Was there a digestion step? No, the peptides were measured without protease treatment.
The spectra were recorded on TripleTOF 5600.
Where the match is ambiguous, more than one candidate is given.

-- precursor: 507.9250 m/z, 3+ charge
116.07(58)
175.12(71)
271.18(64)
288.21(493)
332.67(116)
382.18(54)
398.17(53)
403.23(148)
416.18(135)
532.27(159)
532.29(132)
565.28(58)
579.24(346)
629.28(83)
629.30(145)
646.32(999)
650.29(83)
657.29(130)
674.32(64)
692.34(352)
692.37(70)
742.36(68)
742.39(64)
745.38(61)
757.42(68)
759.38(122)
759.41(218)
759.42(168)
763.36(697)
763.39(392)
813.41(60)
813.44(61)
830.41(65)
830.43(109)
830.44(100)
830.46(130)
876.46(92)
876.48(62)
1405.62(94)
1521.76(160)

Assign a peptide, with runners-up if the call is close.
DGKDYIALNEDLR - 95%

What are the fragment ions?
175.12: y1
288.21: y2
403.23: y3
532.27: y4
646.32: y5
759.41: y6
830.43: y7
416.18: b4
579.24: b5
692.34: b6
763.36: b7
382.18: b7^2
876.46: b8
674.32: b12^2
271.18: y2-NH3
629.28: y5-NH3
742.36: y6-NH3
813.41: y7-NH3
398.17: b4-H2O
745.38: b7-H2O
1521.76: parent

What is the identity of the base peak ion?
That peak, m/z 646.32, is y5: the last 5 residues (NEDLR), charge 1+.

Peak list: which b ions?
b4, b5, b6, b7, b8 and b12.

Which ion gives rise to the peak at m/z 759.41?
The peak at m/z 759.41 is assigned to y6, which represents the last 6 residues (LNEDLR), charge 1+.